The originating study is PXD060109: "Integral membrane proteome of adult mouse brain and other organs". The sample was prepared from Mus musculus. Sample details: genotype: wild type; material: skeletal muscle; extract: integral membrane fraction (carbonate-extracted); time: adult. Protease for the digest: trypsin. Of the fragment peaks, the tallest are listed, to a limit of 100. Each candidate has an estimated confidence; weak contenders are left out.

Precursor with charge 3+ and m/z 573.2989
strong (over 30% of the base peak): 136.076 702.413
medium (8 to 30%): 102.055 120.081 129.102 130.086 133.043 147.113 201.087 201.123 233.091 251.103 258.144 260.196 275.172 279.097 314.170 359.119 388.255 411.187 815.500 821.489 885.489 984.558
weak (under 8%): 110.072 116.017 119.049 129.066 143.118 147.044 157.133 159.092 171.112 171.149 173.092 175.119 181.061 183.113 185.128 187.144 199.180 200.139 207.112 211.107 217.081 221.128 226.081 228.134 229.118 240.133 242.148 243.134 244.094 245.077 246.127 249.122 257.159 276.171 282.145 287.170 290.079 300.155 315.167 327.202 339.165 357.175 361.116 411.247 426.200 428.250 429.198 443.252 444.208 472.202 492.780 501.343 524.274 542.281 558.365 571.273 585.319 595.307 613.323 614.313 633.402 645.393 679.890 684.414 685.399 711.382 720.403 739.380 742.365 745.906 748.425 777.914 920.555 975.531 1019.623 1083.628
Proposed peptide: YDENLVVHDIM[+15.9949]LLK
Match confidence: firm, 99%
Other possibilities: -
Modified residues: oxidation on M11; Theoretical neutral mass: 1716.8757 Da; Precursor mass error: -0.5 ppm; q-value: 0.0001; Protein: Chymase (Cma1, P21844); Measured neutral mass: 1716.875 Da
Annotated peaks:
136.076,immonium Y
129.102,y1-H2O
147.113,y1
251.103,a2
885.489,y7
130.086,y1-NH3
102.055,immonium E
359.119,internal-DEN
279.097,b2
984.558,y8
821.489,y7-CH4SO
260.196,y2
110.072,immonium H
920.555,y8-CH4SO
748.425,y6
443.252,y7 2+
777.914,y13 2+
1083.628,y9
357.175,internal-ENL
411.247,y7-CH4SO 2+
720.403,y12 2+
492.780,y8 2+
472.202,internal-DENL
1019.623,y9-CH4SO
633.402,y5
339.165,internal-ENL-H2O
187.144,y3 2+
327.202,internal-NLV
Probable co-eluting peptide: EVAELAEC[+57.0215]IGSGLIQK, 3+, precursor 572.97. Ions: b2 229.118, y2 275.172, b3 300.155, y3 388.255, b4 429.198, y4 501.343, b5 542.281, y5 558.365, b6 613.323, y6 645.393, y7 702.413, b7 742.365, y8 815.500, y9 975.531